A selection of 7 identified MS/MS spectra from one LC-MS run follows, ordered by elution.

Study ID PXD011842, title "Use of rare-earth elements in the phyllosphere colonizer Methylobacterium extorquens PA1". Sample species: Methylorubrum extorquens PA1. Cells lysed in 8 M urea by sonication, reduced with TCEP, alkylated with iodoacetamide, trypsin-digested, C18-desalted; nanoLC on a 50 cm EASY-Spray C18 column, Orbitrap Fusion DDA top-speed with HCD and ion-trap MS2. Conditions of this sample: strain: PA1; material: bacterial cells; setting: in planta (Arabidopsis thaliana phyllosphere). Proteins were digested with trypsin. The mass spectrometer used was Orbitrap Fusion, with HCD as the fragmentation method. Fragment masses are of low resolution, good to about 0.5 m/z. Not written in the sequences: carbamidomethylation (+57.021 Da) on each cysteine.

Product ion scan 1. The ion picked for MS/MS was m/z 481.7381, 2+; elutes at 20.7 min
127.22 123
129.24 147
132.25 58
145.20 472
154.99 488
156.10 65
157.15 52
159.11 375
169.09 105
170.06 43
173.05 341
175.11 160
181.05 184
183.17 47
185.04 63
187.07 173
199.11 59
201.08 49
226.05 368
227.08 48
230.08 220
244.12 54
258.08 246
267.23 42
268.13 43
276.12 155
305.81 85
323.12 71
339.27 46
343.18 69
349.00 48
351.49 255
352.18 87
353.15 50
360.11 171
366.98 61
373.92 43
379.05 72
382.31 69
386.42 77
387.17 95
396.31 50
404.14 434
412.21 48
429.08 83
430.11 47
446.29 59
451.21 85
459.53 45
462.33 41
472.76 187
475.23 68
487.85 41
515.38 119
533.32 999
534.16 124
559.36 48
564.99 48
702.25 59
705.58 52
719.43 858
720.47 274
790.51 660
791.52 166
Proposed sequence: ATAWEQTR
Confidence: 99%
Mass error: -0.1 ppm
Bonds covered: 6 of 7
Marked peaks: 145.20 [a2] | 154.99 [b2-H2O] | 159.11 [immonium W] | 173.05 [b2] | 175.11 [y1] | 226.05 [b3-H2O] | 244.12 [b3] | 258.08 [y2-H2O or y4-H2O 2+] | 276.12 [y2] | 360.11 [y5 2+] | 404.14 [y3] | 412.21 [b4-H2O] | 472.76 [parent-H2O 2+] | 533.32 [y4] | 534.16 [y4 isotope] | 559.36 [b5] | 702.25 [y5-NH3] | 719.43 [y5] | 720.47 [y5 isotope] | 790.51 [y6] | 791.52 [y6 isotope]

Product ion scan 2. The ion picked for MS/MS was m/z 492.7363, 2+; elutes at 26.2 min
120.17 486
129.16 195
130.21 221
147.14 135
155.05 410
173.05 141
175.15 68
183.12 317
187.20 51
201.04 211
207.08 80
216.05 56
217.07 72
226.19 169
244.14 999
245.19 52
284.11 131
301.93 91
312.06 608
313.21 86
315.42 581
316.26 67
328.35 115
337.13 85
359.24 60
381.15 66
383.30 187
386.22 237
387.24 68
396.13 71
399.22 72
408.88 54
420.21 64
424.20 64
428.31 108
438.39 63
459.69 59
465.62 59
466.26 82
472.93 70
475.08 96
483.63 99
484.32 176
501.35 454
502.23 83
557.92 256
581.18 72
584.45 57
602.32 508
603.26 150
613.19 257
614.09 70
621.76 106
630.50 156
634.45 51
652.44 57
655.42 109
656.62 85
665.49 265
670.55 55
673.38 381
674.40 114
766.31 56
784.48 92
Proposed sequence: (-17.03)-QAEATDAAPK
Confidence: 99%
Mass error: +2.1 ppm
Bonds covered: 8 of 9
Marked peaks: 129.16 [y1-H2O] | 130.21 [y1-NH3] | 147.14 [y1] | 155.05 [a2] | 183.12 [b2] | 226.19 [y2-H2O] | 244.14 [y2] | 284.11 [a3] | 301.93 [y6 2+] | 312.06 [b3] | 315.42 [y3] | 337.13 [y7 2+] | 383.30 [b4] | 386.22 [y4] | 387.24 [y4 isotope] | 466.26 [b5-H2O] | 483.63 [parent-H2O 2+] | 501.35 [y5] | 502.23 [y5 isotope] | 581.18 [b6-H2O] | 584.45 [y6-H2O] | 602.32 [y6] | 603.26 [y6 isotope] | 655.42 [y7-H2O] | 673.38 [y7] | 674.40 [y7 isotope] | 784.48 [y8-H2O]

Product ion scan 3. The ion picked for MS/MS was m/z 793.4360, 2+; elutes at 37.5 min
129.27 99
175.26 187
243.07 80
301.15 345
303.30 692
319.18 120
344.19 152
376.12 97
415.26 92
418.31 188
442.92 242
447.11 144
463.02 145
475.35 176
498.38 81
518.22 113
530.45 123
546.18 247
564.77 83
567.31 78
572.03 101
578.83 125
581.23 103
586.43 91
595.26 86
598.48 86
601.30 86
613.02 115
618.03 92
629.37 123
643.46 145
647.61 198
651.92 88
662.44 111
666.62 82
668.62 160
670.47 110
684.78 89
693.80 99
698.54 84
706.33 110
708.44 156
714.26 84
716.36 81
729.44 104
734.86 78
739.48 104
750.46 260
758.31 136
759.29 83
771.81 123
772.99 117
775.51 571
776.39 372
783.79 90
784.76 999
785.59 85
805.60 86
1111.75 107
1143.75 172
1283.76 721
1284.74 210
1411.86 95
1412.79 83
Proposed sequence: NRGDLTILVEGDKR
Confidence: 90%
Mass error: -0.6 ppm
Bonds covered: 5 of 13
Marked peaks: 175.26 [y1] | 303.30 [y2] | 415.26 [a4] | 418.31 [y3] | 475.35 [y4] | 629.37 [a6] | 784.76 [parent-H2O 2+] | 1111.75 [b10] | 1143.75 [y10] | 1283.76 [b12] | 1284.74 [b12 isotope] | 1411.86 [b13] | 1412.79 [b13 isotope]

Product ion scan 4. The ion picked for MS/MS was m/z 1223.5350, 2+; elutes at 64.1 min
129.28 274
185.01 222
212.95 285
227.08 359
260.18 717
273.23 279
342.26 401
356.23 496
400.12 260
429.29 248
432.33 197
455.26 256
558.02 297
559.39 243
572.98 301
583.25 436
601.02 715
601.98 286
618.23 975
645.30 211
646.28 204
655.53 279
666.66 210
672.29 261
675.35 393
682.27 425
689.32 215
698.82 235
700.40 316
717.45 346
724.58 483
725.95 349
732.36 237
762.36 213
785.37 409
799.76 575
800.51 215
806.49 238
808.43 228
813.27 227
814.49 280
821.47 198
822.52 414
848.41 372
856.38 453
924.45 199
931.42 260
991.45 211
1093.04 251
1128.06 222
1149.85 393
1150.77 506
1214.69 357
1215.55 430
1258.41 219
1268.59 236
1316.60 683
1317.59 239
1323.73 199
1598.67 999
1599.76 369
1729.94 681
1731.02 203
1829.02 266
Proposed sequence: SDDNWVMPGKNYDSNNFSDLK
Confidence: 90%
Mass error: +0.5 ppm
Bonds covered: 8 of 20
Marked peaks: 129.28 [y1-H2O] | 185.01 [b2-H2O] | 260.18 [y2] | 432.33 [b4] | 618.23 [b5] | 689.32 [a6] | 700.40 [b6-NH3] | 717.45 [b6] | 799.76 [y14 2+] | 848.41 [b7] | 924.45 [y8] | 1150.77 [b20 2+] | 1214.69 [parent-H2O 2+] | 1316.60 [y11] | 1317.59 [y11 isotope] | 1598.67 [y14] | 1599.76 [y14 isotope] | 1729.94 [y15] | 1731.02 [y15 isotope] | 1829.02 [y16]

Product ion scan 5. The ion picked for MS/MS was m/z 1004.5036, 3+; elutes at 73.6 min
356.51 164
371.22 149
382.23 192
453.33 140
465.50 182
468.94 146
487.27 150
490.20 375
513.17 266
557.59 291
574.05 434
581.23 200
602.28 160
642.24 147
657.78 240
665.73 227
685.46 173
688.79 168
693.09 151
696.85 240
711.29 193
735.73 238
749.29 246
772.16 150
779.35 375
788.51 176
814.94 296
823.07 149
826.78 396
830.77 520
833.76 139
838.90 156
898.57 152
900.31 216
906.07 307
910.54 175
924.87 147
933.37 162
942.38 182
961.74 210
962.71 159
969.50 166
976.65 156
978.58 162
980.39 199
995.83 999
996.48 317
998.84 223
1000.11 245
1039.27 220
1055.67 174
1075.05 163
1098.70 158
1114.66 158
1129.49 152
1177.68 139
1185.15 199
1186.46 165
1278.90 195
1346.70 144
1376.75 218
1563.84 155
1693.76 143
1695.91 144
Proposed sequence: RAGIDPSEIDYINAHGTSTPLGDELELK
Confidence: 90%
Mass error: +0.2 ppm
Bonds covered: 6 of 27
Marked peaks: 371.22 [y3-H2O] | 513.17 [b5] | 749.29 [y14 2+ or b14-H2O 2+] | 826.78 [b15 2+] | 906.07 [b17 2+] | 996.48 [y9-NH3] | 998.84 [parent-H2O 3+] | 1000.11 [b19 2+] | 1114.66 [y10] | 1376.75 [b26 2+]

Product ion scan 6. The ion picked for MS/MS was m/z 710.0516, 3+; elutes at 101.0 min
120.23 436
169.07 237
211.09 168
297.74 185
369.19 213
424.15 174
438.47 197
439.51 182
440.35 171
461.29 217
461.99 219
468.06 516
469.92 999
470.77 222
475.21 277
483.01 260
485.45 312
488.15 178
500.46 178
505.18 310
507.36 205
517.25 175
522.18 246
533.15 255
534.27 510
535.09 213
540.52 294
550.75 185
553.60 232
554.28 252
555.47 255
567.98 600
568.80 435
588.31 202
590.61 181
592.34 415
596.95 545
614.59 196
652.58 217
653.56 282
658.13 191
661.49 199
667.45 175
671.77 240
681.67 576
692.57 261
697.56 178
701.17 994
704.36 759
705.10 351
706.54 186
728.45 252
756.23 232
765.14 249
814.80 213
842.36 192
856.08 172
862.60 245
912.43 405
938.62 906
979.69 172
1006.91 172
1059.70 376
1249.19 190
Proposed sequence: IEGGEIPSEFMPLGGIAVIAK
Confidence: 90%
Mass error: +2.1 ppm
Bonds covered: 6 of 20
Marked peaks: 120.23 [immonium F] | 469.92 [y10 2+] | 614.59 [y6] | 701.17 [b13 2+] | 704.36 [parent-H2O 3+] | 728.45 [y8] | 814.80 [b16 2+] | 912.43 [b9] | 938.62 [y10] | 1059.70 [b10]

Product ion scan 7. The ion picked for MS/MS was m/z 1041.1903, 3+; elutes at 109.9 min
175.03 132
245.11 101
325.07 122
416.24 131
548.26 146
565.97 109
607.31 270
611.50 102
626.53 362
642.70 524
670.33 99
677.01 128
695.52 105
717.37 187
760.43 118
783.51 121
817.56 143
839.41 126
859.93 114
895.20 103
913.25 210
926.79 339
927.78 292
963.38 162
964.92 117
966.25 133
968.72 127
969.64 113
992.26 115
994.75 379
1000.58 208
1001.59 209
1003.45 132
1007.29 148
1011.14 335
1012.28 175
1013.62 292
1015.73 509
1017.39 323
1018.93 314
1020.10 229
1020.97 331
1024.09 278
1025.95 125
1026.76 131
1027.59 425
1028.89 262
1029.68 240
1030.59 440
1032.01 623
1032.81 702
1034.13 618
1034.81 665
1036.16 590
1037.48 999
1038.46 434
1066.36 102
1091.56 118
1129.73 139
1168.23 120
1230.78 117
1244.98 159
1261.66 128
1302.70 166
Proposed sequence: APGAVTGVYAIETAMDELAYATGQDPIQLR
Confidence: 90%
Mass error: +1.7 ppm
Bonds covered: 9 of 29
Marked peaks: 175.03 [y1] | 416.24 [y3] | 626.53 [y5] | 926.79 [y8] | 1000.58 [b11] | 1027.59 [y9] | 1129.73 [b12] | 1230.78 [b13] | 1261.66 [y11]